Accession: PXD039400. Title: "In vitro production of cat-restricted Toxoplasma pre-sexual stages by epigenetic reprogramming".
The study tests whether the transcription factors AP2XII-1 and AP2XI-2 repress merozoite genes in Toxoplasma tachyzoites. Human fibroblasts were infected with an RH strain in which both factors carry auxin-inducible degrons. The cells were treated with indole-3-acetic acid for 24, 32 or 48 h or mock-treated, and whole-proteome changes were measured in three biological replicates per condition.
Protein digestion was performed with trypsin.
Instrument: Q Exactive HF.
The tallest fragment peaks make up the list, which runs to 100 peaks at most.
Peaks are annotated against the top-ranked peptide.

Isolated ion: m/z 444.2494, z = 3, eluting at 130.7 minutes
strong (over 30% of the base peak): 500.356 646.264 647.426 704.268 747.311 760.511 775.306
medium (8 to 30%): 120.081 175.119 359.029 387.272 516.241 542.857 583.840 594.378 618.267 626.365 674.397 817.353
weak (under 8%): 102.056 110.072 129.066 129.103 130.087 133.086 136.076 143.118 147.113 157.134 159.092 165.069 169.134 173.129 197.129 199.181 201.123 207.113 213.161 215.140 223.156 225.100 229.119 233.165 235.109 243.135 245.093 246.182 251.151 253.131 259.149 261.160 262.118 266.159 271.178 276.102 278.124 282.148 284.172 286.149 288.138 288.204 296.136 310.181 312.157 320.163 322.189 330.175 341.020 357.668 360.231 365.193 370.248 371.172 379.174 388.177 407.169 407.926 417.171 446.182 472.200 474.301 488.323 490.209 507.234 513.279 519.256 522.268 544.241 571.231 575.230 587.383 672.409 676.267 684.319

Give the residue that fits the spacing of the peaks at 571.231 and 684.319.
Observed 113.088, residue mass 113.084, matched to leucine or isoleucine (L/I).

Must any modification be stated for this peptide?
Yes, the peptide is modified: oxidation on M1.

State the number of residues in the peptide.
A total of 11 residues.

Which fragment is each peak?
y1 175.119, y2 288.204, y3 387.272, y4 500.356, y5 647.426, y6 760.511, b2 276.102, b5 571.231, b6 684.319, b9++ 522.268, y2-NH3 271.178, y3-NH3 370.248, y10-NH3++ 583.840, b5-CH4SO 507.234, internal ASH-H2O 278.124, internal ASH 296.136, internal FLV 360.231, Imm-H 110.072, Imm-F 120.081

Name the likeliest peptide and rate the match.
M(ox)QASHLFLVLR
Match probability: 0.99

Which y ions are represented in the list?
y1, y2, y3, y4, y5 and y6.

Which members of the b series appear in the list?
b2, b5, b6 and b9.

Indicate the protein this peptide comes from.
Coatomer alpha subunit, putative (BN1205_090650, B9QK32, Toxoplasma gondii), residues 1167 to 1177.